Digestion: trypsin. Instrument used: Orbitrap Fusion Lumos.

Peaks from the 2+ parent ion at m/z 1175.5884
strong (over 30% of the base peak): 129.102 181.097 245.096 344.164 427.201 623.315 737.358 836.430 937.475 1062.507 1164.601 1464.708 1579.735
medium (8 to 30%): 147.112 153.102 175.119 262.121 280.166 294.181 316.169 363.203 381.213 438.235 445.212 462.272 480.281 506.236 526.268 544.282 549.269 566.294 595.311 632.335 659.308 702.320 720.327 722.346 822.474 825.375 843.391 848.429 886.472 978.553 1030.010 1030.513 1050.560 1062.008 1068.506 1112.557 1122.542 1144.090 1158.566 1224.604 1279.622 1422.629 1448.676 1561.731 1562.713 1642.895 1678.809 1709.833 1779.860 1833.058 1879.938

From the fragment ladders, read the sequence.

For the precursor at m/z 1175.5884 in charge state 2+, the neutral mass is 2349.162 Da.

For the y series, read from the C-terminus and start from water plus a proton (19.018):
y1 147.112: +128.094 = K
y2 294.181: +147.069 = F
y3 381.213: +87.032 = S
y4 438.235: +57.022 = G
y5 566.294: +128.059 = Q
y6 623.315: +57.021 = G
y7 737.358: +114.043 = N
y8 836.430: +99.072 = V
y9 937.475: +101.045 = T
y10 1050.560: +113.085 = L/I
y11 1164.601: +114.041 = N
y12 1279.622: +115.021 = D
y14 1464.708: +185.086 = a gap that fits A + N, or G + Q (order open)
y15 1579.735: +115.027 = D
y16 1678.809: +99.074 = V
y17 1779.860: +101.051 = T
Final y -> MH+: 570.31 = residues left unassigned

Reading, N- to C-terminus: <gap 570.31>TVD<gap 185.086>DNLTVNGQGSFK (unresolved stretches are given as masses). Each L may be isoleucine.

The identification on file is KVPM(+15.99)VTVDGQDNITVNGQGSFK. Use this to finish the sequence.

Gap 570.31 -> KVPM(+15.99)V (570.320)
Gap 185.086 -> GQ (185.080)
Its calculated mass is 2349.163 Da, and the precursor gives 2349.162.

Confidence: near certain
Peaks accounted for: 737.358 -> y7; 245.096 -> PM(+15.99) internal; 1464.708 -> y14; 937.475 -> y9; 344.164 -> VPM(+15.99) internal; 1579.735 -> y15; 623.315 -> y6; 129.102 -> y1-H2O; 1062.507 -> y20++ M+1; 836.430 -> y8; 1164.601 -> y11; 438.235 -> y4; 1030.513 -> y20-CH4SO++ M+1; 445.212 -> PM(+15.99)VT internal; 1062.008 -> y20++; 1779.860 -> y17; 659.308 -> PM(+15.99)VTVD internal; 363.203 -> y3-H2O; 381.213 -> y3; 1279.622 -> y12; 1678.809 -> y16; 886.472 -> b8; 720.327 -> y7-NH3; 822.474 -> b8-CH4SO; 566.294 -> y5; 1562.713 -> y15-NH3; 294.181 -> y2; 1050.560 -> y10; 549.269 -> y5-NH3; 544.282 -> PM(+15.99)VTV internal; 1030.010 -> y20-CH4SO++; 147.112 -> y1; 1561.731 -> y15-H2O